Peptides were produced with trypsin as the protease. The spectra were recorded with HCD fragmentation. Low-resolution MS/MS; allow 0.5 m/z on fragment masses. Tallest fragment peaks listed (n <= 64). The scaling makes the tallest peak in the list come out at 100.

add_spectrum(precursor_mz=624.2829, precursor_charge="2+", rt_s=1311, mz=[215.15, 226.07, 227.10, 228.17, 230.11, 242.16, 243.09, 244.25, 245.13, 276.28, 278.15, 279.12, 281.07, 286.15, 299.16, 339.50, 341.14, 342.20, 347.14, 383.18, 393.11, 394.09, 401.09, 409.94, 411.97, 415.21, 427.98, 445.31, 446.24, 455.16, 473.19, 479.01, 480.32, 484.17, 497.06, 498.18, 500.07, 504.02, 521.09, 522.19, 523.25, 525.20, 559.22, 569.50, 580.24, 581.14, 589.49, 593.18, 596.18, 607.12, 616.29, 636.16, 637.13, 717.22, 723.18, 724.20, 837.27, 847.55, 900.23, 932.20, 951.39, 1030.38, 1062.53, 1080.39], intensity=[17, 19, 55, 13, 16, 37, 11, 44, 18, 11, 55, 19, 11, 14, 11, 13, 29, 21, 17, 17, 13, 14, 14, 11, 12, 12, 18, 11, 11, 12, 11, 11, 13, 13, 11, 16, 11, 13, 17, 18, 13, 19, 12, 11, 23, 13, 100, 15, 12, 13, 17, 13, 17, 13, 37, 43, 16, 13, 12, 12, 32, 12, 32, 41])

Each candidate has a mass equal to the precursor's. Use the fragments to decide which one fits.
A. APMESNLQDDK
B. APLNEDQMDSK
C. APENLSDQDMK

C
Matched b and y ions per candidate: 1 for A, 4 for B and 7 for C.

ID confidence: 99%
Peak assignments: y2 at 278.15, y3 at 393.11, b4-H2O at 394.09, b4 at 411.97, y4 at 521.09, b5 at 525.20, y5 at 636.16, y6 at 723.18, b8-H2O at 837.27